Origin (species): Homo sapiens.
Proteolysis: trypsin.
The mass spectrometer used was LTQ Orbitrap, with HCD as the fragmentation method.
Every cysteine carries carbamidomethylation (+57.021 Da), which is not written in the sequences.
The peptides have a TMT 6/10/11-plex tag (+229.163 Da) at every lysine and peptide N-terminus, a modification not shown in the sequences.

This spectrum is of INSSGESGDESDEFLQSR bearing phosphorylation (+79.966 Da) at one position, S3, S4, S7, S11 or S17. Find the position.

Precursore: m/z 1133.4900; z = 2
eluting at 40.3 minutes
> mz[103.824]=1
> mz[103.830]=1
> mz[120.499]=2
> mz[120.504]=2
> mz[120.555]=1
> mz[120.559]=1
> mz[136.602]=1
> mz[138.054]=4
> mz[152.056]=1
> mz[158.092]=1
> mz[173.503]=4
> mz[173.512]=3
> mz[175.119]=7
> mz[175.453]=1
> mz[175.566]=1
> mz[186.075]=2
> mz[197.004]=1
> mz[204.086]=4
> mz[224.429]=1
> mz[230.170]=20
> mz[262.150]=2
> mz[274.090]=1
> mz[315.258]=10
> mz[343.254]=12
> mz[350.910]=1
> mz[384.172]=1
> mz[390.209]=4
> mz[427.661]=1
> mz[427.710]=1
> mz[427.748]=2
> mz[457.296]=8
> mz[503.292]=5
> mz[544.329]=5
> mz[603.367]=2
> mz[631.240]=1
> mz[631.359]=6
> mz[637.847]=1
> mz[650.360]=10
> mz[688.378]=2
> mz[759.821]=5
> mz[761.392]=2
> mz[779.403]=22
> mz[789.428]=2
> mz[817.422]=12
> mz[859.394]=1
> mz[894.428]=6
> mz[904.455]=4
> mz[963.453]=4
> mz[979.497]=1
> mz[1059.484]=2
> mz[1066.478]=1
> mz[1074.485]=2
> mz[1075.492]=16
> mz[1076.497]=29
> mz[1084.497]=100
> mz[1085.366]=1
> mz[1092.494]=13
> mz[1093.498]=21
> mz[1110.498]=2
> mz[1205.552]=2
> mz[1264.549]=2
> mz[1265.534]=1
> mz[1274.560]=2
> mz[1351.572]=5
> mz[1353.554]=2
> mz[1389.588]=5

The fragment evidence, b7 at 904.455, b9 at 1076.497 and b10 at 1205.552, agrees with S11 but not with S7. S11, not S17, is consistent with y5 at 650.360, y6 at 779.403 and y7 at 894.428. Compatible with b4 at 631.359, b6 at 817.422 and b9 at 1076.497: S11. Not compatible: S4. INSSGESGDES[+79.9663]DEFLQSR, with S11 as the site.

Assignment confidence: very high
Peaks accounted for: y1 175.119, y2 262.150, y3 390.209, y4 503.292, y5 650.360, y6 779.403, y7 894.428, b1 343.254, b2 457.296, b3 544.329, b4 631.359, b5 688.378, b6 817.422, b7 904.455, b9 1076.497, b10 1205.552, y1-NH3 158.092, y6-H2O 761.392, y8-H3PO4 963.453, y9-H3PO4 1092.494, y11-H3PO4 1264.549, y12-H3PO4 1351.572, b9-NH3 1059.484, b11-H3PO4 1274.560, b12-H3PO4 1389.588, a1 315.258, a4 603.367, a6 789.428, precursor-H3PO4 2+ 1084.497, whole tag 230.170